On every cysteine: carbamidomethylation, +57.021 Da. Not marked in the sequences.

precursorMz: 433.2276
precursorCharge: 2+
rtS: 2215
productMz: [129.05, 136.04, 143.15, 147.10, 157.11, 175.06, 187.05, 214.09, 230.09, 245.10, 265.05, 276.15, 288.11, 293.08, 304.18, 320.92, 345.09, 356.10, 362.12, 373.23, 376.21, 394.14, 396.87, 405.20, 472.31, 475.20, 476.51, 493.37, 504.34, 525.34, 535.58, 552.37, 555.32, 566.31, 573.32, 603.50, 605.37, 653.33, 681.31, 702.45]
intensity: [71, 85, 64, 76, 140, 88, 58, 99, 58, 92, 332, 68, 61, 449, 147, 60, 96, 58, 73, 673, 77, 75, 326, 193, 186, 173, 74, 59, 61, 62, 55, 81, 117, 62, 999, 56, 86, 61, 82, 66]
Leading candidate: YETVPTR (99%)
Modifications: none | Calculated mass: 864.4341 Da | Error: +7.5 ppm | Share of listed intensity explained: 60% | Cleavages seen: 6 of 6 | Observed mass: 864.441 Da
Labelled peaks: 157.11 [y1-H2O]; 175.06 [y1]; 265.05 [a2]; 276.15 [y2]; 293.08 [b2]; 356.10 [y3-NH3]; 373.23 [y3]; 376.21 [b3-H2O]; 394.14 [b3]; 472.31 [y4]; 475.20 [b4-H2O]; 555.32 [y5-H2O]; 573.32 [y5]; 702.45 [y6]

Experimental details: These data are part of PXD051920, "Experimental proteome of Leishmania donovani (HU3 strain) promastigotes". Origin (species): Leishmania donovani. Recorded for this sample: strain: HU3; material: promastigote cells; time: mid-logarithmic growth phase; medium: RPMI with 10% fetal bovine serum and hemin. Digestion protease: trypsin. The measurements were made on LTQ Orbitrap Velos. Fragment m/z values are accurate only to about 0.5.